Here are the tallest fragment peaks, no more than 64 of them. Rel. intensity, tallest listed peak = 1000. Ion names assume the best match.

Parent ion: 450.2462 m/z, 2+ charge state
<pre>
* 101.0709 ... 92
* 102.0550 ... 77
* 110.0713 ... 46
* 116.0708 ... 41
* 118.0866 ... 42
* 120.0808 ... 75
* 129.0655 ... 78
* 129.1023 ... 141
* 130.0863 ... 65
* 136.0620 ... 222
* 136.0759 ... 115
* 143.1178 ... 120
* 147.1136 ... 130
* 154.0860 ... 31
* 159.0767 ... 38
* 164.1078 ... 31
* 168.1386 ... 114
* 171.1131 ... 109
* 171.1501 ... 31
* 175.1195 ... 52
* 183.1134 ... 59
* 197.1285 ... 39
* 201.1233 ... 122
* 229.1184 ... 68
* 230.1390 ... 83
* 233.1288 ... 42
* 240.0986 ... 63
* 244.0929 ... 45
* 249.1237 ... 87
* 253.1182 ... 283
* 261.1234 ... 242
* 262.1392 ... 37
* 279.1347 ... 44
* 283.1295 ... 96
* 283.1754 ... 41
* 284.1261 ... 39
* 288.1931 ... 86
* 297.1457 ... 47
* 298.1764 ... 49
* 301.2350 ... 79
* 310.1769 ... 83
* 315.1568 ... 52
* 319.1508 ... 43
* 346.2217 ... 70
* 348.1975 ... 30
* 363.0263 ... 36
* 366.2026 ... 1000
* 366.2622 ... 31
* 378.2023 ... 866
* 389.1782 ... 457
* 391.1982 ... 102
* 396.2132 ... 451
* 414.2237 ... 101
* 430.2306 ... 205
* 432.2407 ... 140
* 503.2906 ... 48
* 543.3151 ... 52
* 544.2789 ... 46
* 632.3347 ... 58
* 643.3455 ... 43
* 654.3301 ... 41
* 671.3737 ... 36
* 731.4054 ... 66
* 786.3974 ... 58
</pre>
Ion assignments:
- 147.1136: y1
- 262.1392: y2
- 430.2306: y4
- 543.3151: y5
- 671.3737: y6
- 786.3974: y7
- 229.1184: b2
- 129.1023: y1-18
- 130.0863: y1-17
- 201.1233: a2
- 101.0709: immonium Q
Putative IDs: {"LDQLPADK": 0.90}
Theoretical neutral mass: 898.4760 Da; Intensity explained: 14%; Backbone bonds with an ion: 6 of 7; Protein match: Superoxide dismutase [Mn] (sodA, P66828); Observed mass: 898.478 Da; Order not fixed by the main ion series: P5-A6

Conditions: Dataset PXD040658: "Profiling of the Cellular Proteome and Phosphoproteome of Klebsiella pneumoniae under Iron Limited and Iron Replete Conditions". In terms of species, the sample is from Escherichia coli. Sample conditions: strain: ATCC 700721; material: cells; treatment: iron replete (10 µM FeSO4); medium: M9 minimal medium; extract: phosphopeptide enrichment (TiO2). The protein sample was treated with trypsin for digestion. The instrument was Orbitrap Exploris 240, and the fragmentation method was HCD.